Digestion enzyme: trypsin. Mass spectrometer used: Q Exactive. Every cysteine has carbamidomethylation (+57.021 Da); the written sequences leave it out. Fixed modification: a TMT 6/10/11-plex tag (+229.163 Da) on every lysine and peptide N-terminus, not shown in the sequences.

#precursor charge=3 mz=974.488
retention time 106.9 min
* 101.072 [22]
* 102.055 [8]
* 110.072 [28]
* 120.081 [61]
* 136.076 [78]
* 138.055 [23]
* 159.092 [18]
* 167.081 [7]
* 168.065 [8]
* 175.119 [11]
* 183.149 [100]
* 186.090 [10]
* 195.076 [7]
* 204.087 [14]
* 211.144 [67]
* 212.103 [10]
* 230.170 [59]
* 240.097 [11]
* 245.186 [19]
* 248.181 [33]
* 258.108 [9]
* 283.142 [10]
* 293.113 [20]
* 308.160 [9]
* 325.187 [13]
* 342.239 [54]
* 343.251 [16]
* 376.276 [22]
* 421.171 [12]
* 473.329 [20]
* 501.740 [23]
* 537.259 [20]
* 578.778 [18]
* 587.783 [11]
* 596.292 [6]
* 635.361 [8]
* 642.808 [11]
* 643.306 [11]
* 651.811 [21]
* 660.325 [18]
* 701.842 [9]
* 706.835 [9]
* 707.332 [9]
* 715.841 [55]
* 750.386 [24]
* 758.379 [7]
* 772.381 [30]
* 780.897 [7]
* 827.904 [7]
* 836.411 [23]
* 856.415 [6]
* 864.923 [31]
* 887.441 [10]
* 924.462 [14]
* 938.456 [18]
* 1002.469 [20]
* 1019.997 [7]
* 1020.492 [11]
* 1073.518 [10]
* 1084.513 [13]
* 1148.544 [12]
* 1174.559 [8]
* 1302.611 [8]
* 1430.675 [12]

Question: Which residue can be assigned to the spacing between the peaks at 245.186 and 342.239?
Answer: The difference is 97.053, which corresponds to proline (P), residue mass 97.053.

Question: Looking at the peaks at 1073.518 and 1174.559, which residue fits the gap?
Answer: A difference of 101.041 is observed; it matches threonine (T), residue mass 101.048.

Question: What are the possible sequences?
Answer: {"IYEDHDATQQLQGFYEQVANPLL": 0.99}

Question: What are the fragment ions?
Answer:
245.186  y2
342.239  y3
343.251  b1
635.361  b3
750.386  b4
887.441  b5
1002.469  b6
501.740  b6++
1073.518  b7
537.259  b7++
1174.559  b8
587.783  b8++
1302.611  b9
651.811  b9++
1430.675  b10
715.841  b10++
772.381  b11++
836.411  b12++
864.923  b13++
938.456  b14++
1019.997  b15++
1084.513  b16++
1148.544  b17++
578.778  b8-H2O++
642.808  b9-H2O++
706.835  b10-H2O++
707.332  b10-NH3++
827.904  b12-NH3++
856.415  b13-NH3++
183.149  int. PL-CO
211.144  int. PL
212.103  int. NP
240.097  int. EQ-H2O
258.108  int. EQ
283.142  int. ANP
293.113  int. YE
325.187  int. NPL
421.171  int. YEQ
101.072  immonium Q
102.055  immonium E
110.072  immonium H
120.081  immonium F
136.076  immonium Y
230.170  cleaved tag
643.306  b9-H2O++ M+1
1020.492  b15++ M+1